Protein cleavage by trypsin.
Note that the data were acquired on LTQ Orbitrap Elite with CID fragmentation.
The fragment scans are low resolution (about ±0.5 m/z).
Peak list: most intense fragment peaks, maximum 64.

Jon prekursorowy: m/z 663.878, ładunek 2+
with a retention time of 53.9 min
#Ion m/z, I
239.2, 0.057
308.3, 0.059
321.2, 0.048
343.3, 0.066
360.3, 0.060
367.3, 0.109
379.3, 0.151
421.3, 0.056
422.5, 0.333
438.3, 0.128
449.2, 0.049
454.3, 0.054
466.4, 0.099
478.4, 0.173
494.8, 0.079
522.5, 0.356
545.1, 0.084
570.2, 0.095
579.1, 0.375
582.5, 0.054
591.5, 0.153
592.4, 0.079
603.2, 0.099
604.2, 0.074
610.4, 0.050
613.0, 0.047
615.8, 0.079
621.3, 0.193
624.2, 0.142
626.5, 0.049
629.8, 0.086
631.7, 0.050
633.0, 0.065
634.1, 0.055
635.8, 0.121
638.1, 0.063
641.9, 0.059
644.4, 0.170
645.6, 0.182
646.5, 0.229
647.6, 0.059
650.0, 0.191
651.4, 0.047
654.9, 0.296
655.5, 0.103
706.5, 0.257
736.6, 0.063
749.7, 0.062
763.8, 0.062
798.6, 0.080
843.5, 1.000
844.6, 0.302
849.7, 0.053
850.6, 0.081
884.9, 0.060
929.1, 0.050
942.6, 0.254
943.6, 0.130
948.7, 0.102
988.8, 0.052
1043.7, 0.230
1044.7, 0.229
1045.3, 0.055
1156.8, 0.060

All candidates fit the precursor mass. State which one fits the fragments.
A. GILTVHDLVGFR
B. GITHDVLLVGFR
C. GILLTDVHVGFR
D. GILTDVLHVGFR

GILTVHDLVGFR, choice A.

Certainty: 99%
Matched peaks: b4-H2O 367.3 | y3 379.3 | y7²⁺ 422.5 | b5-H2O 466.4 | y4 478.4 | y9²⁺ 522.5 | y10-H2O²⁺ 570.2 | y10²⁺ 579.1 | y5 591.5 | y5 isotope 592.4 | y11²⁺ 635.8 | prec-H2O²⁺ 654.9 | y6 706.5 | b7 736.6 | y7 843.5 | y7 isotope 844.6 | b8 849.7 | y8 942.6 | y8 isotope 943.6 | b9 948.7 | y9 1043.7 | y10 1156.8